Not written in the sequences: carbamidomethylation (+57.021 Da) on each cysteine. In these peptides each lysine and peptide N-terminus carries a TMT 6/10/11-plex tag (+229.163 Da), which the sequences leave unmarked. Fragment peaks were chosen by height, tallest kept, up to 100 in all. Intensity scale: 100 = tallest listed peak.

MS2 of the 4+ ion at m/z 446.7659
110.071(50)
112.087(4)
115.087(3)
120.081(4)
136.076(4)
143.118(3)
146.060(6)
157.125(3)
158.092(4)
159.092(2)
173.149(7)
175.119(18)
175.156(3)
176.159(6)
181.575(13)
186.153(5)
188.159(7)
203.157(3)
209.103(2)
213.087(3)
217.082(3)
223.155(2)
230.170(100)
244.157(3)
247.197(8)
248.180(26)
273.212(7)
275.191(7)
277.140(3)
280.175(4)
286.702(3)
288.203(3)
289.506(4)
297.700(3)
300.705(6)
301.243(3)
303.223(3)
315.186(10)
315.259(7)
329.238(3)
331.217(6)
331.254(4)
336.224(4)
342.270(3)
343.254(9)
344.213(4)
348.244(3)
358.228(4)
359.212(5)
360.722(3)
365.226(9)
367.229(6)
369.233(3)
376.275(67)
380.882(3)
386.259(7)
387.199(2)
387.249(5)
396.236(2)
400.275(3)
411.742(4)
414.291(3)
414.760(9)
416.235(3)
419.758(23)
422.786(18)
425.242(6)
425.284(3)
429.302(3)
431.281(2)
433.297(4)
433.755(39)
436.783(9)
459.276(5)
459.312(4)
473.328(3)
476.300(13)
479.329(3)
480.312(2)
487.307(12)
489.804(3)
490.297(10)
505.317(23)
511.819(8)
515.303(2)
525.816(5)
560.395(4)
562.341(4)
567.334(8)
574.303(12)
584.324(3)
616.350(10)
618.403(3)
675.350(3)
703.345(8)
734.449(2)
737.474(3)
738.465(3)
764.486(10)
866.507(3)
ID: LHRTELATQEK
Conf.: 99%
Modifications: only the fixed ones
Chemical formula: C72[13C]8H136N20[15N]2O23
Theoretical neutral mass: 1783.0358 Da
Mass error: -0.7 ppm
Explained intensity: 46%
Cleavages seen: 8 of 10
Neutral mass: 1783.034 Da
Stretches of unproven order: R3-T4, T8-Q9
Fragment annotation: y1 (376.275); y2 (505.317); b1 (343.254); b2 (480.312); b4++ (369.233); b5 (866.507); b5++ (433.755); b5+++ (289.506); b6++ (490.297); b7++ (525.816); y2-H2O (487.307); y2-H2O++ (244.157); y3-NH3 (616.350); b3-H2O (618.403); b4-NH3++ (360.722); b5-NH3++ (425.242); b8-H2O++ (567.334); a1 (315.259); internal-RTE (387.199); imm. H (110.071); imm. R-NH3 (112.087); intact tag (230.170)

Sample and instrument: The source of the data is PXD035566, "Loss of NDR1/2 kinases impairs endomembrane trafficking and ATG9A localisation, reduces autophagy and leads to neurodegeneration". Source species: Mus musculus. Sample details: strain: C57BL/6J background; material: hippocampus; time: postnatal day 20; extract: total proteome (phospho-enrichment flow-through), high-pH reversed-phase fraction; tmt mix: 5 control and 5 Ndr1/2 double knockout hippocampi; fraction: high-pH fraction 4. Proteins were cut into peptides with trypsin. Note that the data were acquired on Orbitrap Eclipse with HCD fragmentation.